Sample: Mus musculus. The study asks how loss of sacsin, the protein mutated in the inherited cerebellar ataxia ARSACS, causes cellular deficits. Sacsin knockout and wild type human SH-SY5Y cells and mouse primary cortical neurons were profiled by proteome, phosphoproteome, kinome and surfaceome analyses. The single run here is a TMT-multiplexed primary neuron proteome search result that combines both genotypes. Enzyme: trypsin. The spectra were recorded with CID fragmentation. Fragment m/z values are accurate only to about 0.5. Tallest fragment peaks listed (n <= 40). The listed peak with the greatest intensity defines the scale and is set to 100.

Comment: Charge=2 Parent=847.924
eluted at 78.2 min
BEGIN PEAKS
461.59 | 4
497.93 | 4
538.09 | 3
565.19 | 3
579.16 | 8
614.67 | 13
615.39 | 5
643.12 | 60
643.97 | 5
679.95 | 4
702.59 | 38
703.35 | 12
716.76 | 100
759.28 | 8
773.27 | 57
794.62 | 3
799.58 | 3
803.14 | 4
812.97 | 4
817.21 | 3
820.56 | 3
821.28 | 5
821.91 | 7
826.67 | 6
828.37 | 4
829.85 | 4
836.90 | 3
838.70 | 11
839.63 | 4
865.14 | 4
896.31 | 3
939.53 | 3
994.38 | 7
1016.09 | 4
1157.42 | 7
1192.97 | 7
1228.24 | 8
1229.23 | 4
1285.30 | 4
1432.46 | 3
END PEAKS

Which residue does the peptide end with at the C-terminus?
M (methionine).

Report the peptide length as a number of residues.
Peptide length = 13 residues.

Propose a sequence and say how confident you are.
- [+229.1629]-HAELANEYAGFLM [99%]

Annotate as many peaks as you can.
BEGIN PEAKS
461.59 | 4 ?
497.93 | 4 ?
538.09 | 3 y5+
565.19 | 3 ?
579.16 | 8 b8++
614.67 | 13 b9++
615.39 | 5 ?
643.12 | 60 b10++
643.97 | 5 ?
679.95 | 4 b4+
702.59 | 38 ?
703.35 | 12 ?
716.76 | 100 b11++
759.28 | 8 ?
773.27 | 57 b12++
794.62 | 3 ?
799.58 | 3 ?
803.14 | 4 ?
812.97 | 4 ?
817.21 | 3 ?
820.56 | 3 ?
821.28 | 5 ?
821.91 | 7 ?
826.67 | 6 ?
828.37 | 4 ?
829.85 | 4 ?
836.90 | 3 ?
838.70 | 11 parent-H2O++
839.63 | 4 ?
865.14 | 4 b6+
896.31 | 3 ?
939.53 | 3 ?
994.38 | 7 b7+
1016.09 | 4 ?
1157.42 | 7 b8+
1192.97 | 7 ?
1228.24 | 8 b9+
1229.23 | 4 b9+ 13C
1285.30 | 4 b10+
1432.46 | 3 b11+
END PEAKS